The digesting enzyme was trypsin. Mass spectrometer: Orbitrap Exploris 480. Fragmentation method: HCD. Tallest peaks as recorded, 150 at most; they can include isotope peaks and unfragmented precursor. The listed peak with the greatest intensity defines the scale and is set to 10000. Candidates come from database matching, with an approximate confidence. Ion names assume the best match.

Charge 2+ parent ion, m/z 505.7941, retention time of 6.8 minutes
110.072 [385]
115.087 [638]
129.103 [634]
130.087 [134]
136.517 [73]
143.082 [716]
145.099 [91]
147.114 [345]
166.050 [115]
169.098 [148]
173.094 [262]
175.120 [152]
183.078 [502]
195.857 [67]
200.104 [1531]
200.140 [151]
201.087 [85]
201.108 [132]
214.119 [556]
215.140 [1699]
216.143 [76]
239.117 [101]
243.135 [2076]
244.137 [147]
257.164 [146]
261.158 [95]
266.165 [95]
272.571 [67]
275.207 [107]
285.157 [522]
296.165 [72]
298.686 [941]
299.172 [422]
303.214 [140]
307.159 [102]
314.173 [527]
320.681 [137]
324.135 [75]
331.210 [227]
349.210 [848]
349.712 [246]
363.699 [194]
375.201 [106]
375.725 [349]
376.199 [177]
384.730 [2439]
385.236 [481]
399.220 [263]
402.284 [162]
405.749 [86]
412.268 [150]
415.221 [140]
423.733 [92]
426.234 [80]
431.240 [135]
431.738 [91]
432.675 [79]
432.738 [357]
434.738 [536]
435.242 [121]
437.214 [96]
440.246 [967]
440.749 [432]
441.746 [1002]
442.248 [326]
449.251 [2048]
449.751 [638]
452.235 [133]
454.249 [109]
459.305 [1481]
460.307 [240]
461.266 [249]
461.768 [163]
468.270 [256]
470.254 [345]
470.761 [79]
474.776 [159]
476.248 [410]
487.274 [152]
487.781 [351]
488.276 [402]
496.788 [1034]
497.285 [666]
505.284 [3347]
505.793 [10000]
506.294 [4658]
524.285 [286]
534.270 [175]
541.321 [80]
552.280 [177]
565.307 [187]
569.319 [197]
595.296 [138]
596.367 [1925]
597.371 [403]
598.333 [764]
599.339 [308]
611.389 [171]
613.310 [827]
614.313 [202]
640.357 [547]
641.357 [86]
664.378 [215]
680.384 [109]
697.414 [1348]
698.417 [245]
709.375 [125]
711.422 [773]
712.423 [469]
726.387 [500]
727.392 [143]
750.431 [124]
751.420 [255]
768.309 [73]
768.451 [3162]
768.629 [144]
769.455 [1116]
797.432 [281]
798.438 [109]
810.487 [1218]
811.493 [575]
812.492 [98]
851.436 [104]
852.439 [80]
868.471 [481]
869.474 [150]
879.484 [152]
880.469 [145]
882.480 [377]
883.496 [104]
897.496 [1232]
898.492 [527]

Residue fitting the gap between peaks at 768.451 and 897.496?
The observed gap, 129.045, agrees with the residue mass of glutamate (E), 129.043.

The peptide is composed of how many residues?
It has 9 residues.

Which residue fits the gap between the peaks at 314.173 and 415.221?
The gap comes to 101.048. The residue that fits is threonine (T), residue mass 101.048.

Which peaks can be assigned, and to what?
147.114,y1 +K
303.214,y2 +R
402.284,y3 +V
459.305,y4 +G
596.367,y5 +H
298.686,y5^2+
697.414,y6 +T
349.210,y6^2+
768.451,y7 +A
384.730,y7^2+
897.496,y8 +E
449.251,y8^2+
243.135,b2 +IE
314.173,b3 +A
415.221,b4 +T
552.280,b5 +H
432.738,b8^2+ +GVR
129.103,y1-H2O
130.087,y1-NH3
680.384,y6-NH3
751.420,y7-NH3
375.725,y7-H2O^2+
879.484,y8-H2O
880.469,y8-NH3
440.246,y8-H2O^2+
296.165,b3-H2O
534.270,b5-H2O
423.733,b8-H2O^2+
215.140,a2
524.285,a5
496.788,p-H2O^2+
505.793,p^2+
145.099,internal AT-CO
173.094,internal AT
183.078,internal EA-H2O
201.087,internal EA
239.117,internal TH
110.072,imm H
216.143,a2 13C
244.137,b2 13C
349.712,y6^2+ 13C
385.236,y7^2+ 13C
440.749,y8-H2O^2+ 13C
449.751,y8^2+ 13C
460.307,y4 13C
497.285,p-H2O^2+ 13C
506.294,p^2+ 13C
597.371,y5 13C
698.417,y6 13C
769.455,y7 13C
898.492,y8 13C

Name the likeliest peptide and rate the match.
1. IEATHGVRK	very strong, 99%
Looks chimeric with: AAAAIHTNNK/2 at m/z 505.77, with b2 143.082, b3 214.119, y2 261.158, b4 285.157, y3 375.201, y4 476.248, y5 613.310, y7 797.432, y8 868.471